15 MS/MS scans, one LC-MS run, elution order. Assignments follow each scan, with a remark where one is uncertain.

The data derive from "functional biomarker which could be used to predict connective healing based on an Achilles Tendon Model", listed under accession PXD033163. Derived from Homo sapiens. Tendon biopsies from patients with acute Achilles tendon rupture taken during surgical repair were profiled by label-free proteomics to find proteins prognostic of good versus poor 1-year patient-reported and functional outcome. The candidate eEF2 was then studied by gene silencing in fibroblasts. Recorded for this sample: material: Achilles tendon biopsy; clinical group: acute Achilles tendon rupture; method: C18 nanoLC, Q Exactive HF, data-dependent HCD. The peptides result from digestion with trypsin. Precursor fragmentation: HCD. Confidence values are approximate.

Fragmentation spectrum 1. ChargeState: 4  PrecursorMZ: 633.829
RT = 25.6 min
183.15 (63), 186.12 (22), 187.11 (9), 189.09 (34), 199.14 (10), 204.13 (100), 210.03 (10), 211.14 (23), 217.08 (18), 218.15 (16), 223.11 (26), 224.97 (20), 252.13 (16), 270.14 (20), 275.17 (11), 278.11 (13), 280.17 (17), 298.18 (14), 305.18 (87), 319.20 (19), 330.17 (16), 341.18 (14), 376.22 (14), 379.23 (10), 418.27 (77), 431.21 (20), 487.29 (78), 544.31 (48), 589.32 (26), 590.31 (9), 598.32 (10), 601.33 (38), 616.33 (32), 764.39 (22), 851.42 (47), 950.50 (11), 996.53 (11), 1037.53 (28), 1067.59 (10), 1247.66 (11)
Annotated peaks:
  218.15 y2 +AK
  319.20 y3 +T
  487.29 y5 +PA
  601.33 y6 +N
  764.39 y7 +Y
  851.42 y8 +S
  950.50 y9 +V
  1037.53 y10 +S
  1247.66 y12 +PI
  189.09 b2 +TS
  187.11 y4-NH3++
  252.13 int. PAT-H2O
  270.14 int. PAT
  280.17 int. PIS-H2O
  298.18 int. PIS
  341.18 int. PATA
Candidate peptides:
* TSETKH[Carbamidomethyl]DTSLKPISVSYNPATAK (prob. 15%)
* TSETKHDTSLK[Carbamidomethyl]PISVSYNPATAK (prob. 5%)
* TSETK[Carbamidomethyl]HDTSLKPISVSYNPATAK (prob. 5%)
* other (prob. 75%)
Localization is not certain.

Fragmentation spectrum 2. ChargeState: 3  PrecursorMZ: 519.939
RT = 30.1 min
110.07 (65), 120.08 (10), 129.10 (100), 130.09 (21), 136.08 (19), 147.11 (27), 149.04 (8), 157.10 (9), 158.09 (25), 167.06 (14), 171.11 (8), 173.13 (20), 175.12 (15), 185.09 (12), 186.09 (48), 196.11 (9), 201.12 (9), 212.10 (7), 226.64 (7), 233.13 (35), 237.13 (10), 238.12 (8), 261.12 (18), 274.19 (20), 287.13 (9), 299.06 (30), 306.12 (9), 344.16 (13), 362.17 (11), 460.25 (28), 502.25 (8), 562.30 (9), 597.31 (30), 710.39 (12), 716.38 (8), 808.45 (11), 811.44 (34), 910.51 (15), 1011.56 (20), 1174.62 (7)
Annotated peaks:
  175.12 y1 +R
  274.19 y2 +V
  460.25 y4 +GE
  597.31 y5 +H
  710.39 y6 +L
  811.44 y7 +T
  910.51 y8 +V
  1011.56 y9 +T
  1174.62 y10 +Y
  186.09 b2 +[Carbamidomethyl]-AG
  287.13 b3 +T
  158.09 a2
  173.13 int. TV-CO
  201.12 int. TV
  233.13 int. PY-CO
  261.12 int. PY
  344.16 int. TPY-H2O
  362.17 int. TPY
  110.07 immonium H
  136.08 immonium Y
Candidate peptides:
* [Carbamidomethyl]-AGTPYTVTLHGEVR (prob. 70%)
* other (prob. 30%)

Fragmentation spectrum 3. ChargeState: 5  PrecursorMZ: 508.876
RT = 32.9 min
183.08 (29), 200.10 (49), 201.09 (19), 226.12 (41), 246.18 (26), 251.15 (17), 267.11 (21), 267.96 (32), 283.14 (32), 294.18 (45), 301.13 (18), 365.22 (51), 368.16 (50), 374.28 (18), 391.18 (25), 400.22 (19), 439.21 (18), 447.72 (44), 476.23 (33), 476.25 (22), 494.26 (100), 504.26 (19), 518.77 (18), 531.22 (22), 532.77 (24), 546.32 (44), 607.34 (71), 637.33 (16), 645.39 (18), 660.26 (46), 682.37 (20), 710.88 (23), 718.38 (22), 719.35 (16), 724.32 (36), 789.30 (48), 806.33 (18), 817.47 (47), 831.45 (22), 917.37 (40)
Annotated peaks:
  246.18 y2 +VK
  374.28 y3 +K
  546.32 y5 +GD
  645.39 y6 +V
  831.45 y8 +AD
  682.37 y12++
  710.88 y13++ +G
  724.32 b6
  447.72 b8++ +LG
  504.26 b9++ +I
  439.21 b8-NH3++
  283.14 int. GPQ
  400.22 int. VGDK
  719.35 int. PQLH[Carbamidomethyl]AD
Candidate peptides:
* KAEEEHLGILGPQLH[Carbamidomethyl]ADVGDKVK (prob. 25%)
* [Carbamidomethyl]-KAEEEHLGILGPQLHADVGDKVK (prob. 10%)
* other (prob. 65%)
Localization is not certain.

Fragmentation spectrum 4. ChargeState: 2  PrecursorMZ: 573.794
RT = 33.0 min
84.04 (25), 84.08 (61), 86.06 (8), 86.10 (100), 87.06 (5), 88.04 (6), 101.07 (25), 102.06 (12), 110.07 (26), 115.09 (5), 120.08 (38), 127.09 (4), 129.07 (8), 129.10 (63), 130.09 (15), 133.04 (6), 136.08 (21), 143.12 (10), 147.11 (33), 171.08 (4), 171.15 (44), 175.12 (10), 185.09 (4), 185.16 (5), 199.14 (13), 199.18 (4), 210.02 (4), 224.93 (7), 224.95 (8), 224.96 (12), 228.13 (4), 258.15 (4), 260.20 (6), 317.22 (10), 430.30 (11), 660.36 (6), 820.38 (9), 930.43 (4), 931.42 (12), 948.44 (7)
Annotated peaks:
  147.11 y1 +K
  260.20 y2 +L
  317.22 y3 +G
  430.30 y4 +L
  660.36 y6 +S[Formyl]D
  820.38 y7 +C[Carbamidomethyl]
  948.44 y8 +Q
  199.14 b2 +VV
  129.10 y1-H2O
  130.09 y1-NH3
  930.43 y8-H2O
  931.42 y8-NH3
  171.15 a2
  228.13 int. VQ
  84.04 immonium Q-NH3
  84.08 immonium K-NH3
  86.10 immonium L/I
  88.04 immonium D
  101.07 immonium Q
  133.04 immonium C(cam)
Candidate peptides:
* VVQC[Carbamidomethyl]S[Formyl]DLGLK (prob. 90%)
Protein match: Biglycan (BGN, P21810) | Position in protein: 73-82 | Protein's organism: Homo sapiens

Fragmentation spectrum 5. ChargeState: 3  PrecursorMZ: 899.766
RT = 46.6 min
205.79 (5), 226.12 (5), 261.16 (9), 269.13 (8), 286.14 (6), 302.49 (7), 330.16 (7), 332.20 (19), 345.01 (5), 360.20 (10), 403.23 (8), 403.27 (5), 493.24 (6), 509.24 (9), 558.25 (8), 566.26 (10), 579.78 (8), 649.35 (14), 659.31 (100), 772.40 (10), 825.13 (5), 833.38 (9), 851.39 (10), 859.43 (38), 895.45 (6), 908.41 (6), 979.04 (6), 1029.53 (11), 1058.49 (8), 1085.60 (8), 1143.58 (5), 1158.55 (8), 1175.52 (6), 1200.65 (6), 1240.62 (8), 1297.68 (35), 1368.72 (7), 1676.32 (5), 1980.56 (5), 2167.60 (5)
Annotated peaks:
  360.20 y3 +QGR
  659.31 y6 +P[Oxidation]GE
  330.16 y6++
  772.40 y7 +I
  859.43 y8 +S
  1029.53 y10 +GL
  1143.58 y11 +N
  1240.62 y12 +P
  895.45 y18++
  286.14 b3 +GDI
  851.39 b9
  908.41 b10 +G
  1175.52 b13 +PP[Oxidation]G
  833.38 b9-H2O
  226.12 int. PQ
  269.13 int. GPN
  493.24 int. PQGPP[Oxidation]
  509.24 int. P[Oxidation]P[Oxidation]GPQ
  566.26 int. P[Oxidation]P[Oxidation]GPQG
Candidate peptides:
* GDIGP[Oxidation]P[Oxidation]GPQGPP[Oxidation]GPQGPNGLSIP[Oxidation]GEQGR (prob. 15%)
* GDIGPP[Oxidation]GP[Oxidation]QGPP[Oxidation]GPQGPNGLSIP[Oxidation]GEQGR (prob. 15%)
* other (prob. 70%)
Localization is not certain.

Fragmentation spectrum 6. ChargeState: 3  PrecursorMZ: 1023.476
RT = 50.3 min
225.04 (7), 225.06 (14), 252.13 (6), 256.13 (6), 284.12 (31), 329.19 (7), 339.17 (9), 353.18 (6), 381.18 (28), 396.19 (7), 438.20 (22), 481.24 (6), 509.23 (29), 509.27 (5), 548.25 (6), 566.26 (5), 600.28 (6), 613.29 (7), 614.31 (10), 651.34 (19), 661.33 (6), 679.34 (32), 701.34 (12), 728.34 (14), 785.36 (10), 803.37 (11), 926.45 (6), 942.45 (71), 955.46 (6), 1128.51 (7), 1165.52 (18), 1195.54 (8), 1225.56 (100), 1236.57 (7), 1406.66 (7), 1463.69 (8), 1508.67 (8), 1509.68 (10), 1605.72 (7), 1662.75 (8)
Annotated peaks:
  329.19 y3 +GPR
  614.31 y6 +GPM
  701.34 y7 +S
  942.45 y10 +P[Oxidation]GA
  1128.51 y12 +GE
  1225.56 y13 +P
  613.29 y13++
  1508.67 y16 +PGE
  1605.72 y17 +P
  803.37 y17++
  1662.75 y18 +G
  1195.54 y25++
  679.34 b8
  1406.66 b15
  1463.69 b16 +G
  661.33 b8-H2O
  651.34 a8
  252.13 int. GPP
  284.12 int. PGE
  339.17 int. PP[Oxidation]GA
  381.18 int. P[Oxidation]GPP[Oxidation]
  396.19 int. P[Oxidation]GPQ
  438.20 int. P[Oxidation]GPP[Oxidation]G
  509.23 int. P[Oxidation]GPP[Oxidation]GA
  600.28 int. P[Oxidation]GPQGF
  1509.68 y16 13C
Candidate peptides:
* GLP[Oxidation]GPP[Oxidation]GAP[Oxidation]GPQGFQGPPGEPGEP[Oxidation]GASGPMGPR (prob. 35%)
* other (prob. 65%)

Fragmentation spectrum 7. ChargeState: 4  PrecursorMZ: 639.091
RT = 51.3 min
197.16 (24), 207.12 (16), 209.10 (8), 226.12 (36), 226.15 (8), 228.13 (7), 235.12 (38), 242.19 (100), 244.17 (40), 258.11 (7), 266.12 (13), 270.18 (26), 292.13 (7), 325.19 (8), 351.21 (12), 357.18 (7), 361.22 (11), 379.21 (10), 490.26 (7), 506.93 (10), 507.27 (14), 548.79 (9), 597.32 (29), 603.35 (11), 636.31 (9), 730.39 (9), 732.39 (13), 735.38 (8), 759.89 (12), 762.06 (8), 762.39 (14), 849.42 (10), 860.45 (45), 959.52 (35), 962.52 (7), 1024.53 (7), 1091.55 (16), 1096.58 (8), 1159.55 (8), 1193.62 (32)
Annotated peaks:
  361.22 y3 +VSR
  490.26 y4 +E
  603.35 y5 +I
  732.39 y6 +E
  860.45 y7 +Q
  959.52 y8 +V
  1096.58 y9 +H
  548.79 y9++
  1193.62 y10 +P
  597.32 y10++
  762.06 y20+++
  270.18 b2 +[Carbamidomethyl]-VI
  242.19 a2
  207.12 int. PH-CO
  209.10 int. AH
  228.13 int. NL
  235.12 int. PH
  258.11 int. QE
  266.12 int. HQ
  357.18 int. QEV
  379.21 int. LGAH
  762.39 y20+++ 13C
Candidate peptides:
* [Carbamidomethyl]-VILGAHQEVNLEPHVQEIEVSR (prob. 35%)
* other (prob. 65%)

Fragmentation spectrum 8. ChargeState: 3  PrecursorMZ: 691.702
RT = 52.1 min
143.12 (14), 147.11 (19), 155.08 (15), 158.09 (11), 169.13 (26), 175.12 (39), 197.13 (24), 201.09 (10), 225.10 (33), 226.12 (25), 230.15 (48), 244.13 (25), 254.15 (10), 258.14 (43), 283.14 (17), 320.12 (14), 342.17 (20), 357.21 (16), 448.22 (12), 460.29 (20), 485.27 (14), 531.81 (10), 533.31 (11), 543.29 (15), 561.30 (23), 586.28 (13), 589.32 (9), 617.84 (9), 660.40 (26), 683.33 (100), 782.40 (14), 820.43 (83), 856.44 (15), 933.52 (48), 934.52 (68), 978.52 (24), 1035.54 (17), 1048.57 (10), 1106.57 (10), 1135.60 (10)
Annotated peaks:
  175.12 y1 +R
  586.28 y5
  683.33 y6 +P
  342.17 y6++
  782.40 y7 +V
  978.52 y9 +PV
  1035.54 y10 +G
  1106.57 y11 +A
  258.14 b2 +[Carbamidomethyl]-TV
  357.21 b3 +V
  485.27 b4 +Q
  158.09 y1-NH3
  230.15 a2
  226.12 int. AGP
  244.13 int. SVG
  254.15 int. GPV
Candidate peptides:
* [Carbamidomethyl]-TVVQPSVGAAAGPVVPPC[Carbamidomethyl]PGR (prob. 65%)
* other (prob. 35%)

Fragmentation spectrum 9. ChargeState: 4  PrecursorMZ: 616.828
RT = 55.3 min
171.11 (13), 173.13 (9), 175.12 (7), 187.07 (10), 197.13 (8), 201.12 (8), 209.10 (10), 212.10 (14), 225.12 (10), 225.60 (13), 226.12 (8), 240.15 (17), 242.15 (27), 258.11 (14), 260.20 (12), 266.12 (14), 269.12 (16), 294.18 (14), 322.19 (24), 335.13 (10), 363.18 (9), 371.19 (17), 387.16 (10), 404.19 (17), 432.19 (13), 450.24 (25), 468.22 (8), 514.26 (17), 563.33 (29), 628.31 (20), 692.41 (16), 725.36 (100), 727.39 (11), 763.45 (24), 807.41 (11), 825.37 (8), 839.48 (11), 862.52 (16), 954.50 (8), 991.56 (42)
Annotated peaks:
  294.18 y2 +FK
  514.26 y4 +GY
  628.31 y5 +N
  725.36 y6 +P
  363.18 y6++
  322.19 b3 +AIH
  450.24 b4 +Q
  563.33 b5 +L
  839.48 b7 +YL
  954.50 b8 +D
  269.12 int. PNG
  335.13 int. NGY
  432.19 int. PNGY
Candidate peptides:
* AIHQLYLDSNKIETIPNGYFK (prob. 90%)
Protein match: Prolargin (PRELP, P51888) | Position in protein: 243-263 | Protein's organism: Homo sapiens | Cleavage: one end was not made by the enzyme

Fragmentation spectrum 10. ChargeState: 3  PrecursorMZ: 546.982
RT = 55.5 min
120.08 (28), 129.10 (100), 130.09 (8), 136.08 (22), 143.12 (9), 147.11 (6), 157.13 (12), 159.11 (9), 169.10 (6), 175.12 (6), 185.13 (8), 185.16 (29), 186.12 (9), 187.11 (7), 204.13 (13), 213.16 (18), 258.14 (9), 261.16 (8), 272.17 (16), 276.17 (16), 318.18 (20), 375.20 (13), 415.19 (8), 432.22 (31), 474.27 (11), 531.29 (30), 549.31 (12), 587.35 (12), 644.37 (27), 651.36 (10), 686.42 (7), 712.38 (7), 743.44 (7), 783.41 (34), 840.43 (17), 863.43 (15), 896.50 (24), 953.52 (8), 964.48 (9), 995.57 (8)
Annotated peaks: none
Candidate peptides: no peptide assigned

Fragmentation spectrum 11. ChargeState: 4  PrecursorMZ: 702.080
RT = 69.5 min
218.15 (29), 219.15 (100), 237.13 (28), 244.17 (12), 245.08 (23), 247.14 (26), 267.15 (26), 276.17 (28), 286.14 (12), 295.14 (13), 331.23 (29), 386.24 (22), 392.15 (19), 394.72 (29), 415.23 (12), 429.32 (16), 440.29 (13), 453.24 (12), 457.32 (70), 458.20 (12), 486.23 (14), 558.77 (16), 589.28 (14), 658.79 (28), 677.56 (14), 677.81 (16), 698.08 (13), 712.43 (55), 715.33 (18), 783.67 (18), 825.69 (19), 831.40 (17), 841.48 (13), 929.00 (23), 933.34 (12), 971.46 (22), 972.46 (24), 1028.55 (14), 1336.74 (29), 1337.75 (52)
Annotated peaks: none
Candidate peptides: no reliable match

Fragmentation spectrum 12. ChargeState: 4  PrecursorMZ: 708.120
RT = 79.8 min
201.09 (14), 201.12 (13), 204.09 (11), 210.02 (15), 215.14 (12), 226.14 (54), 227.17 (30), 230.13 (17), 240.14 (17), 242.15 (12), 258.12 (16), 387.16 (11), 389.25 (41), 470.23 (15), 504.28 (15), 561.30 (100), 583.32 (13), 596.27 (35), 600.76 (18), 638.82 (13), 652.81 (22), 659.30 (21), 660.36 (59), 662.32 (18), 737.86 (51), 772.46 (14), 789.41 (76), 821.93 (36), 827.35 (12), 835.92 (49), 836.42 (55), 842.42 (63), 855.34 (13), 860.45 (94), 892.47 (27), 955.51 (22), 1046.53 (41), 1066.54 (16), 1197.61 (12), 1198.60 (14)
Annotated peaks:
  389.25 y3 +TIR
  504.28 y4 +D
  561.30 y5 +G
  660.36 y6 +V
  789.41 y7 +E
  860.45 y8 +A
  1046.53 y9 +W
  827.35 b7
  596.27 b10++ +H[Carbamidomethyl]LG
  652.81 b11++ +I
  737.86 b13++ +LG
  835.92 b15++ +PV
  892.47 b16++ +I
  201.09 int. AE
  215.14 int. TI
  227.17 int. IL
  230.13 int. WA-CO
  258.12 int. WA
  387.16 int. WAE
  836.42 b15++ 13C
Candidate peptides:
* ERGPEEEH[Carbamidomethyl]LGILGPVIWAEVGDTIR (prob. 60%)
* other (prob. 40%)

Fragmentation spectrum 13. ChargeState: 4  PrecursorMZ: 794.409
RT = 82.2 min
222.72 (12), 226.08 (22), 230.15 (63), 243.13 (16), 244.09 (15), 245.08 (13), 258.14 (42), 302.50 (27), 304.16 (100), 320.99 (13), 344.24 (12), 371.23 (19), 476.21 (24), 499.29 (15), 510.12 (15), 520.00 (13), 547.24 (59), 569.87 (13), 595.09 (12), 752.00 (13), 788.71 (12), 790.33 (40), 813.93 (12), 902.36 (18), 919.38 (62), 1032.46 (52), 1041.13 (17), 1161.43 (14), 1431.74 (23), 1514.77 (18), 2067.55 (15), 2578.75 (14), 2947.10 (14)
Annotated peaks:
  304.16 y2 +ER
  476.21 y4 +GD
  547.24 y5 +A
  790.33 y7 +NE
  919.38 y8 +E
  1032.46 y9 +I
  258.14 b2 +[Carbamidomethyl]-SI
  371.23 b3 +L
  499.29 b4 +Q
  1431.74 b12
  1514.77 b13-H2O
  230.15 a2
  226.08 int. EN-H2O
  243.13 int. IE
  244.09 int. EN
  245.08 int. DE
Candidate peptides:
* [Carbamidomethyl]-SILQMSLDHHIVTPLTSLVIENEAGDER (prob. 40%)
* other (prob. 60%)

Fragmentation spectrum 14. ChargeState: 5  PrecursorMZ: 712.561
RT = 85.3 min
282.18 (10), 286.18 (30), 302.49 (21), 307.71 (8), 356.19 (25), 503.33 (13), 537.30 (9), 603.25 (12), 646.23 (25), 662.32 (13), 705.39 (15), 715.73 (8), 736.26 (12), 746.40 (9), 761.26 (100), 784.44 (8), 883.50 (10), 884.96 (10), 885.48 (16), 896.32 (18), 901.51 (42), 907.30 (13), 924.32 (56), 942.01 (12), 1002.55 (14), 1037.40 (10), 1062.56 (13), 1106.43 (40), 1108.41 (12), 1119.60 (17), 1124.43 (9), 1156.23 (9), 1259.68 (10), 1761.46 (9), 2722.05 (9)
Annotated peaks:
  503.33 y4
  705.39 y6 +SD
  901.51 y8 +PV
  1002.55 y9 +T
  1259.68 y11 +EK
  884.96 y15++
  1062.56 y18++ +NQL
  746.40 y19+++ +L
  646.23 b5
  761.26 b6 +D
  924.32 b7 +Y
  1037.40 b8 +L
  1124.43 b9 +S
  883.50 y8-H2O
  1106.43 b9-H2O
  896.32 a7
  286.18 int. SVV
  356.19 int. LNQ
  736.26 int. PC[Carbamidomethyl]AEDY
Candidate peptides:
* [Carbamidomethyl]-MPC[Carbamidomethyl]AEDYLSVVLNQLC[Carbamidomethyl]VLHEKTPVSDRVTK (prob. 40%)
* other (prob. 60%)

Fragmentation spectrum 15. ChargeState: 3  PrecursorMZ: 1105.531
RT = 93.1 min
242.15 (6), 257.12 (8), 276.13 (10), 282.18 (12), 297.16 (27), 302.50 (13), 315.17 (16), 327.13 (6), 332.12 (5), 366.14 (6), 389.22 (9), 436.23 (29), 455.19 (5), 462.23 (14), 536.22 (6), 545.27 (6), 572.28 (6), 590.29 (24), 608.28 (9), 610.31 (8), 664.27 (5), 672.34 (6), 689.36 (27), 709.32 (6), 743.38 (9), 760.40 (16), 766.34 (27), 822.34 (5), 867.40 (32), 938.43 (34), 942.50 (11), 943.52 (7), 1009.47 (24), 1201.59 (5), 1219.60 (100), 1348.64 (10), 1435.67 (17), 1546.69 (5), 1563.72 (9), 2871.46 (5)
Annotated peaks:
  436.23 y3 +FNR
  276.13 y4++ +D
  608.28 y5 +G
  709.32 y6 +T
  766.34 y7 +G
  867.40 y8 +T
  938.43 y9 +A
  1009.47 y10 +A
  1219.60 y12 +PL
  610.31 y12++
  1348.64 y13 +E
  1435.67 y14 +S
  1563.72 y15 +Q
  315.17 b3 +[Carbamidomethyl]-GSL
  462.23 b4 +F
  590.29 b5 +Q
  689.36 b6 +V
  760.40 b7 +A
  1201.59 y12-H2O
  1546.69 y15-NH3
  297.16 b3-H2O
  572.28 b5-H2O
  672.34 b6-NH3
  743.38 b7-NH3
  942.50 b9-H2O
  242.15 int. LQ
  257.12 int. QQ
  282.18 int. PLA
  389.22 int. LFQ
  536.22 int. DC[Carbamidomethyl]FL
Candidate peptides:
* [Carbamidomethyl]-GSLFQVASLQDC[Carbamidomethyl]FLQQSEPLAATGTGDFNR (prob. 70%)
* other (prob. 30%)